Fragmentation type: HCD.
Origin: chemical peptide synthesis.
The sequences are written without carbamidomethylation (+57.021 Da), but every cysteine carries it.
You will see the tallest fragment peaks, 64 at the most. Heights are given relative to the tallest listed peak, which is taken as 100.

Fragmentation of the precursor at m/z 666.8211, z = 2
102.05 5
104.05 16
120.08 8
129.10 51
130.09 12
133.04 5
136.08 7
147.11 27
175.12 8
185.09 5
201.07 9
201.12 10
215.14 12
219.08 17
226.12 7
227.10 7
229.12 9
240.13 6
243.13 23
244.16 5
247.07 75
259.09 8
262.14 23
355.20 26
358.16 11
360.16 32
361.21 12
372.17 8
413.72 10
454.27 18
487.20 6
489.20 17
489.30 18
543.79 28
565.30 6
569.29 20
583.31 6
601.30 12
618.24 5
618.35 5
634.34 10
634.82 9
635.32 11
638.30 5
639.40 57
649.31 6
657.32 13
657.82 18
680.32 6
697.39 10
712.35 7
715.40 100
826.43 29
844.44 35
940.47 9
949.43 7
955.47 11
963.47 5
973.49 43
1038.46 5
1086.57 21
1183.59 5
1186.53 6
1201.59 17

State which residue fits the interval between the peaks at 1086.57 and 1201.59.
Peak-to-peak difference 115.02; matches aspartate (D), residue mass 115.03.

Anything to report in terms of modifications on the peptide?
Nope.

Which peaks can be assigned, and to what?
147.11: y1+ +K
262.14: y2+ +D
361.21: y3+ +V
489.30: y4+ +K
618.35: y5+ +E
715.40: y6+ +P
844.44: y7+ +E
973.49: y8+ +E
1086.57: y9+ +L
543.79: y9++
1201.59: y10+ +D
601.30: y10++
247.07: b2+ +MD
360.16: b3+ +L
489.20: b4+ +E
618.24: b5+ +E
1186.53: b10+
129.10: y1-H2O+
130.09: y1-NH3+
697.39: y6-H2O+
826.43: y7-H2O+
413.72: y7-H2O++
955.47: y8-H2O+
1183.59: y10-H2O+
219.08: a2+
657.82: p-H2O++
201.12: int. DL-CO
215.14: int. LE-CO
227.10: int. EP
229.12: int. DL
243.13: int. LE
259.09: int. EE
355.20: int. PEK
358.16: int. DLE
372.17: int. LEE
454.27: int. PEKV
487.20: int. DLEE
569.29: int. PEKVD
102.05: imm. E
104.05: imm. M

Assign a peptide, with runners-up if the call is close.
MDLEEPEKVDK
Match probability: 99%

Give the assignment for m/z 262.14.
The peak at m/z 262.14 is the ion y2+, which here means the last 2 residues (DK), charge 1+.

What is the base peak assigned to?
m/z 715.40: y6+, the last 6 residues (PEKVDK), charge 1+.

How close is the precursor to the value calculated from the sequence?
m/z (calc) = 666.8212; error = -0.2 ppm.